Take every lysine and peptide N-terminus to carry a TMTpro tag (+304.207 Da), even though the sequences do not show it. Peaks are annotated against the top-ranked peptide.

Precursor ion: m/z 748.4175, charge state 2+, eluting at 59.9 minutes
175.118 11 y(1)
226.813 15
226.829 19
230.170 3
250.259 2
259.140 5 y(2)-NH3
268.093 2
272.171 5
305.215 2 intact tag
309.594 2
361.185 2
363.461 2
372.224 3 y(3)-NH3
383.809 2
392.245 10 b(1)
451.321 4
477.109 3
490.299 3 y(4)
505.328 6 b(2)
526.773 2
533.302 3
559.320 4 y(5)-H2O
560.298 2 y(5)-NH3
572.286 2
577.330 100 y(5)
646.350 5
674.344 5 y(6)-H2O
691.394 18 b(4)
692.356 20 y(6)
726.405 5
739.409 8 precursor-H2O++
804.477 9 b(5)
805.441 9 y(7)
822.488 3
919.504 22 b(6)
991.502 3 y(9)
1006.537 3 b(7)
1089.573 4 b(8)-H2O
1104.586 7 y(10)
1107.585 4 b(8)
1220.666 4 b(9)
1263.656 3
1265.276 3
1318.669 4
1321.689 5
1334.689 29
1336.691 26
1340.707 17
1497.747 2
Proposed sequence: SLGELN[Deamidated]STLTR 99%
Molecular formula: C57[13C]7H111N15[15N]2O23 | Theoretical neutral mass: 1494.8214 Da | Backbone bonds with an ion: 9 of 10 | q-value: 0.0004 | Organism: Bdellovibrio bacteriovorus | Precursor neutral mass: 1494.820 Da | Order taken from the database: G3-E4

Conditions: The protein sample was treated with trypsin for digestion. Recorded on Orbitrap Fusion Lumos.